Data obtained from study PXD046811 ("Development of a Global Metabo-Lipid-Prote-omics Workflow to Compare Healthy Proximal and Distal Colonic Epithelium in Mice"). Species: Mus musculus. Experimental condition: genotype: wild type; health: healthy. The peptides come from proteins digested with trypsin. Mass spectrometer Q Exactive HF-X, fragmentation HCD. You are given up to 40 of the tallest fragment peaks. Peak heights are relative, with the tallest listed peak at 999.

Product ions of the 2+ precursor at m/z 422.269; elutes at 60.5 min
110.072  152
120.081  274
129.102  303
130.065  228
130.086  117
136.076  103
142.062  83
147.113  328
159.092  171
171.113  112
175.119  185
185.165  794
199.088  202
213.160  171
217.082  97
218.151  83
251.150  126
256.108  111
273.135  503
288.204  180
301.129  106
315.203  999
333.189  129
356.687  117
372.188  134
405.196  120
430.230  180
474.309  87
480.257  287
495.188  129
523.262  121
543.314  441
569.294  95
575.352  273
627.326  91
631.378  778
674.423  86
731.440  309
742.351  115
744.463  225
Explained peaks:
m/z 147.113: y1+
m/z 631.378: y6+
m/z 744.463: y7+
m/z 213.160: b2+
m/z 129.102: y1-H2O+
m/z 130.086: y1-NH3+
m/z 185.165: a2+
m/z 372.188: internal GSIN
Top hit: VLGSINIK (confidence 70%) or VIGGLEKK (confidence 20%)
More than one sequence is compatible with the scan.
Precursor neutral mass: 842.523 Da